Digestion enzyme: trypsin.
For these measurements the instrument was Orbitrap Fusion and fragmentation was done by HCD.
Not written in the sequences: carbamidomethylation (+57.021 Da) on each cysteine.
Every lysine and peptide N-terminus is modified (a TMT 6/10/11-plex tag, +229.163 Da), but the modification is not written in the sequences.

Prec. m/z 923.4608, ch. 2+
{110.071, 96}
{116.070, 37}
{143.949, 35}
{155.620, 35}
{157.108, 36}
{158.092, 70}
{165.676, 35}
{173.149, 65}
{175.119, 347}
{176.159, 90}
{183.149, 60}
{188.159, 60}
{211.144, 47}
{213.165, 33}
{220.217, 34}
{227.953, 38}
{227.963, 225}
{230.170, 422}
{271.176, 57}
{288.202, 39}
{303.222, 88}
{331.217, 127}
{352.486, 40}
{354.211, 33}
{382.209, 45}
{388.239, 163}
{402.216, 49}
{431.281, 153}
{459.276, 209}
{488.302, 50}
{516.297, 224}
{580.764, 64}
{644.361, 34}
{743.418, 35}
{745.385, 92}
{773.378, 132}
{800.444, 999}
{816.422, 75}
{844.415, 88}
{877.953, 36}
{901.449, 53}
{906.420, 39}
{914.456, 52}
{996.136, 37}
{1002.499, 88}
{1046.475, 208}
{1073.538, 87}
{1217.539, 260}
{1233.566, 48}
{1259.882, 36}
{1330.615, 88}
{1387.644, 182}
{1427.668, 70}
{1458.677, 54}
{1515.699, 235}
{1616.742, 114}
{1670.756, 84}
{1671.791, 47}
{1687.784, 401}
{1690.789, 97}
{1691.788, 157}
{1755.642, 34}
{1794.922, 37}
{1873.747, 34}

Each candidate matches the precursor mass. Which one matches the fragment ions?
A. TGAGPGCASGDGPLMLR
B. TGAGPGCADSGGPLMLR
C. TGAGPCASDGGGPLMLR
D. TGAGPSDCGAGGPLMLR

C

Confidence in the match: high
Peaks accounted for:
157.108: y_1-H2O
158.092: y_1-NH3
175.119: y_1
183.149: int PL-CO
211.144: int PL
230.170: tag ion
271.176: y_2-NH3
288.202: y_2
303.222: a_1
331.217: b_1
388.239: b_2
402.216: y_3-NH3
431.281: a_3
459.276: b_3
488.302: a_4
516.297: b_4
743.418: y_7
745.385: a_6
773.378: b_6
800.444: y_8
816.422: a_7
844.415: b_7
914.456: precursor-H2O²⁺
1002.499: y_10
1046.475: b_9
1073.538: y_11
1217.539: b_12
1233.566: y_12
1330.615: y_13
1387.644: y_14
1427.668: b_14
1458.677: y_15
1515.699: y_16
1671.791: b_16